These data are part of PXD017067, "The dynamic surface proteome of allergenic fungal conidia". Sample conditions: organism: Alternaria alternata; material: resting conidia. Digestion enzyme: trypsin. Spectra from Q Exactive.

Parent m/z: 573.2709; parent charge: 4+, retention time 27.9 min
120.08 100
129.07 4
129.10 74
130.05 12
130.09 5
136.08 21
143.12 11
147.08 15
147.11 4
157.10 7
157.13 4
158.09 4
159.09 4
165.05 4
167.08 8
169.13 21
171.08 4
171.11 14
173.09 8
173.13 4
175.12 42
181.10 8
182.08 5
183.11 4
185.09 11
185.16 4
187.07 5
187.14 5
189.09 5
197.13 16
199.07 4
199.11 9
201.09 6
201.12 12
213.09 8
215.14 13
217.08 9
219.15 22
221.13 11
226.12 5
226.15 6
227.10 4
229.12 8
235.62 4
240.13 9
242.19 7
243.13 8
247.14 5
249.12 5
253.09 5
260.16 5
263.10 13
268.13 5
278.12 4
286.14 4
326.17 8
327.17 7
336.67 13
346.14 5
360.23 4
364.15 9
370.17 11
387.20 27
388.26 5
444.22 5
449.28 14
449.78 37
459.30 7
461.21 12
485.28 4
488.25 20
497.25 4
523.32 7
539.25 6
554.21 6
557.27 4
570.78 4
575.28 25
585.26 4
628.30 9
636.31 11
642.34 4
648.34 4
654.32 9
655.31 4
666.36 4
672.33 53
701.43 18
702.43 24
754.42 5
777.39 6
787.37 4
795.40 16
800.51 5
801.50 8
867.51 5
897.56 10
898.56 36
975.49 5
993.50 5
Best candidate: LKDHTAEPTFDTFDPSTPDR
Estimated probability: 98%
Precursor error: -0.2 ppm
Explained intensity: 36%
Cleavages seen: 10 of 19
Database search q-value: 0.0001
Observed mass: 2289.054 Da
Termini: one end was not made by the enzyme
Peak identities: 175.12 = y1 +R, 387.20 = y3 +PD, 488.25 = y4 +T, 575.28 = y5 +S, 672.33 = y6 +P, 336.67 = y6(2+), 242.19 = b2 +LK, 666.36 = b6, 795.40 = b7 +E, 993.50 = b9 +PT, 497.25 = b9(2+), 628.30 = b11(2+) +FD, 158.09 = y1-NH3, 370.17 = y3-NH3, 235.62 = y4-H2O(2+), 557.27 = y5-H2O, 654.32 = y6-H2O, 648.34 = b6-H2O, 777.39 = b7-H2O, 975.49 = b9-H2O, 268.13 = int(PST-H2O), 286.14 = int(PST), 346.14 = int(TFD-H2O), 364.15 = int(TFD), 461.21 = int(PTFD), 120.08 = immonium F